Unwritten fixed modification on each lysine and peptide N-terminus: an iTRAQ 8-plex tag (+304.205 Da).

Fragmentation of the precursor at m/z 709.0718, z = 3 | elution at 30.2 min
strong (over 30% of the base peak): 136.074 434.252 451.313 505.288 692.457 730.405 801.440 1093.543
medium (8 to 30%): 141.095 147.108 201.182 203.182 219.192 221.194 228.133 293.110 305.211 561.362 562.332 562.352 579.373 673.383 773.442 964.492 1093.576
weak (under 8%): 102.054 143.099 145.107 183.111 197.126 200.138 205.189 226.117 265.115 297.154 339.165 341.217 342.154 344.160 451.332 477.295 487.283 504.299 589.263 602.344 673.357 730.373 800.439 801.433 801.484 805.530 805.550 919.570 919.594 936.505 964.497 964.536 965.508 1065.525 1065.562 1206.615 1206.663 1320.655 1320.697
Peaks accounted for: b6 801.440; imm. Y 136.074; b2 505.288; b8 1093.543; b5 730.405; b1 434.252; y1 451.313; y3 692.457; y2 579.373; y2-NH3 562.352; internal-YE 293.110; a6 773.442; b4 673.383; internal-IN 228.133; whole tag 305.211; y2-H2O 561.362; internal-IN-CO 200.138; b3 602.344; a7 936.505; internal-PAGAYE 589.263; a2 477.295; internal-INL 341.217; y5 919.594; internal-APAG 297.154; b2-H2O 487.283; b7 isotope 965.508; y4 805.550; b10 1320.655; internal-PAG 226.117; imm. E 102.054; b7 964.497; internal-YE-CO 265.115; b9 1206.615
Interpretation: EAPAGAYEINLLQK
Confidence: 99%
Next best: none found
Modifications: only the fixed ones
Formula: C82[13C]14H157N23[15N]2O28
Precursor error: -4.9 ppm
Protein match: Glutamate synthase (TEU_09830, A0A097QVY2)
Taxon: Thermococcus eurythermalis
Residues the ladder does not order: none

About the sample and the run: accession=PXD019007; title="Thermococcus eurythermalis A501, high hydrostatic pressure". This one is from Thermococcus eurythermalis. Experimental condition: strain: A501; material: cells; medium: Thermococcales rich medium; genome: CP008887-CP008888. The digest was prepared with trypsin. These spectra were measured on TripleTOF 5600.